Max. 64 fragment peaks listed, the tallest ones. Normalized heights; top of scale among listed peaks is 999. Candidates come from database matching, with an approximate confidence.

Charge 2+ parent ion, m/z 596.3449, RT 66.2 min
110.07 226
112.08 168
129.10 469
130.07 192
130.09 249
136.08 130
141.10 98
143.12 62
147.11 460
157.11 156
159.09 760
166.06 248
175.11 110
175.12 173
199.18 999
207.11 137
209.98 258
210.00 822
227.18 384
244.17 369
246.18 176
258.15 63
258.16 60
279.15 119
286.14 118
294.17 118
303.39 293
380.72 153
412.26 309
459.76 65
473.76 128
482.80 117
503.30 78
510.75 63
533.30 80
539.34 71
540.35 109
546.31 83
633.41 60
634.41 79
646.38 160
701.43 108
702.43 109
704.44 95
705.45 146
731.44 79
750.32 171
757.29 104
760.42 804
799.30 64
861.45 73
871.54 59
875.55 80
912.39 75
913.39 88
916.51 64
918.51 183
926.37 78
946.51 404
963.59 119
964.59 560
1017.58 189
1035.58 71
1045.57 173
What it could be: {"RHPAAINWVK": 0.99}
Molecular formula: C55H86N18O12 | Mass error: +6.7 ppm | Explained intensity: 38% | Bond coverage: 7 of 9 | From protein: Cellular repressor of E1A-stimulated genes CREG (CREG, O76804) | Protein positions: 166-175 | Protein's organism: Drosophila melanogaster
Peak assignments:
110.07 226 H immonium
112.08 168 n/a
129.10 469 y_1-H2O
130.07 192 n/a
130.09 249 y_1-NH3
136.08 130 n/a
141.10 98 n/a
143.12 62 n/a
147.11 460 y_1
157.11 156 n/a
159.09 760 W immonium
166.06 248 n/a
175.11 110 n/a
175.12 173 n/a
199.18 999 n/a
207.11 137 n/a
209.98 258 n/a
210.00 822 n/a
227.18 384 n/a
244.17 369 n/a
246.18 176 y_2
258.15 63 b_5-H2O++
258.16 60 n/a
279.15 119 n/a
286.14 118 n/a
294.17 118 b_2
303.39 293 n/a
380.72 153 b_7++
412.26 309 n/a
459.76 65 n/a
473.76 128 b_8++
482.80 117 n/a
503.30 78 n/a
510.75 63 n/a
533.30 80 b_5
539.34 71 n/a
540.35 109 n/a
546.31 83 y_4
633.41 60 n/a
634.41 79 n/a
646.38 160 b_6
701.43 108 n/a
702.43 109 n/a
704.44 95 n/a
705.45 146 n/a
731.44 79 n/a
750.32 171 n/a
757.29 104 n/a
760.42 804 b_7
799.30 64 n/a
861.45 73 n/a
871.54 59 n/a
875.55 80 n/a
912.39 75 n/a
913.39 88 n/a
916.51 64 n/a
918.51 183 a_8
926.37 78 n/a
946.51 404 b_8
963.59 119 n/a
964.59 560 n/a
1017.58 189 a_9
1035.58 71 y_9
1045.57 173 b_9

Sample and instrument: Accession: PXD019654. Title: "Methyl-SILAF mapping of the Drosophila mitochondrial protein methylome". The sample is from Drosophila melanogaster. enzyme=trypsin. Note that fragmentation was by HCD.